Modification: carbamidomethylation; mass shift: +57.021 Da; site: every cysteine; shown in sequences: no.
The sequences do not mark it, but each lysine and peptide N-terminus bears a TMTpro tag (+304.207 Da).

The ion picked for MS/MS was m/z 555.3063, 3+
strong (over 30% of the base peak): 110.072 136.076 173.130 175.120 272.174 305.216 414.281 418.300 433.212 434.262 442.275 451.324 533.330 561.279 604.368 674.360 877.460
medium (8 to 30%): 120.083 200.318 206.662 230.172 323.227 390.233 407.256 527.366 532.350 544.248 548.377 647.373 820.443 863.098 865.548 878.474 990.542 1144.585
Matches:
1) EVATDGLLQGNSR [high]
Calculated monoisotopic mass: 1662.8862 Da
Intensity explained: 48%
Backbone bonds with an ion: 9 of 12
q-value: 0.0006
Taxon: Mus musculus
Order not fixed by the main ion series: T4-D5, G10-S12
Marked peaks:
- y5, 561.279
- b2, 533.330
- y6, 674.360
- b6, 877.460
- y4, 433.212
- b1, 434.262
- b3, 604.368
- tag ion, 305.216
- y1, 175.120
- y5-NH3, 544.248
- b5, 820.443
- b7, 990.542

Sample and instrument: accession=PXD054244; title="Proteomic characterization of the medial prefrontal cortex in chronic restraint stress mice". The sample was obtained from Mus musculus. Sample details: material: medial prefrontal cortex. The protein sample was treated with trypsin for digestion. The instrument used was Orbitrap Fusion Lumos.